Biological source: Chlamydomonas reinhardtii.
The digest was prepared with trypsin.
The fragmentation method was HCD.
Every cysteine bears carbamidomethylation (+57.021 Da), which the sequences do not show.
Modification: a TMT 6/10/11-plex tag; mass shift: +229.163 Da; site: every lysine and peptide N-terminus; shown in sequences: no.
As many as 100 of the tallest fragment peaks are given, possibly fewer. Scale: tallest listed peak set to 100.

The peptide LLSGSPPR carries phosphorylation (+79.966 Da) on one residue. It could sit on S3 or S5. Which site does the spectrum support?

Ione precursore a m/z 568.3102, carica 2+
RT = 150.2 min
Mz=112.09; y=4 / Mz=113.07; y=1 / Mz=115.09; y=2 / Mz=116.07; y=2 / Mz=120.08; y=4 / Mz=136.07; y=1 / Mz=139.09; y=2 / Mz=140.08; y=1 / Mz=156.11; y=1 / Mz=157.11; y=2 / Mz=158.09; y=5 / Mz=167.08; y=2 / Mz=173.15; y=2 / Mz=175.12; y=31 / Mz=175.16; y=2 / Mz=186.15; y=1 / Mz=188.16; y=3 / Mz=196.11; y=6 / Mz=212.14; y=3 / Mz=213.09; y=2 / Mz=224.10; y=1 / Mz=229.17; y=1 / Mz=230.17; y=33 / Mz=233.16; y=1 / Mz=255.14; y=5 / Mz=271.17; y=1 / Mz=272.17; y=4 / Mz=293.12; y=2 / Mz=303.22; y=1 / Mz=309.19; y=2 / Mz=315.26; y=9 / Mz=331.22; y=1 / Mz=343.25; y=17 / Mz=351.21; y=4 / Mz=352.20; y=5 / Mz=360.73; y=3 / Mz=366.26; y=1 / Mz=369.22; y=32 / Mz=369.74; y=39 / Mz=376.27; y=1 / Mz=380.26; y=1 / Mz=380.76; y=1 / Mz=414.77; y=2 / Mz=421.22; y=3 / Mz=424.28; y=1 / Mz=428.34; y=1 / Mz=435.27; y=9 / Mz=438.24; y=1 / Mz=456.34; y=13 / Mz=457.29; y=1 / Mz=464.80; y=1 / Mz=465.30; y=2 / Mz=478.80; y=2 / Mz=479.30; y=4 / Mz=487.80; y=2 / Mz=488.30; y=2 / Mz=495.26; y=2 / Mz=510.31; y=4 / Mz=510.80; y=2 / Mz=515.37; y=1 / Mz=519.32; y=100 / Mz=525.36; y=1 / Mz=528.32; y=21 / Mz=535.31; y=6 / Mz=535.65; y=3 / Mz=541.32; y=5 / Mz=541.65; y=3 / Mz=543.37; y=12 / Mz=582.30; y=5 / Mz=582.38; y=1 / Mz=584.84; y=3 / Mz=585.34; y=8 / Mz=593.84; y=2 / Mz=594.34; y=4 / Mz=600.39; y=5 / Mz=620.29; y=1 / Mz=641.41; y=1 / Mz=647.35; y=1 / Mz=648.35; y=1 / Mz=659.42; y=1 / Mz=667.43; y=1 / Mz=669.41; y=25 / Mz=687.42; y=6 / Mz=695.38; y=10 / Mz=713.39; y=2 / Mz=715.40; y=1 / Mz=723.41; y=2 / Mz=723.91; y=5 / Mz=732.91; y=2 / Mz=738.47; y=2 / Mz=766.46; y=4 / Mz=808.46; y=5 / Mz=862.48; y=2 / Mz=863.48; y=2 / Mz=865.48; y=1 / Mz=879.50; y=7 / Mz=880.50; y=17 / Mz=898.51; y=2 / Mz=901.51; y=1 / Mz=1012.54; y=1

Ion(s) b3 at 543.37 and b4 at 600.39: match for S5, no match for S3. The peptide is LLSGS(ph)PPR, with the modification on S5.

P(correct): 0.99
Ions assigned:
* 112.09 = imm R-17
* 157.11 = y1-18
* 158.09 = y1-17
* 175.12 = y1
* 230.17 = whole tag
* 255.14 = y2-17
* 272.17 = y2
* 315.26 = a1
* 343.25 = b1
* 351.21 = y3-18
* 352.20 = y3-17
* 369.22 = y3
* 428.34 = a2
* 438.24 = y4-98
* 456.34 = b2
* 495.26 = y5-98
* 515.37 = a3
* 519.32 = precursor-98^2
* 525.36 = b3-18
* 543.37 = b3
* 582.30 = y6-98
* 582.38 = b4-18
* 600.39 = b4
* 669.41 = b5-98
* 695.38 = y7-98
* 766.46 = b6-98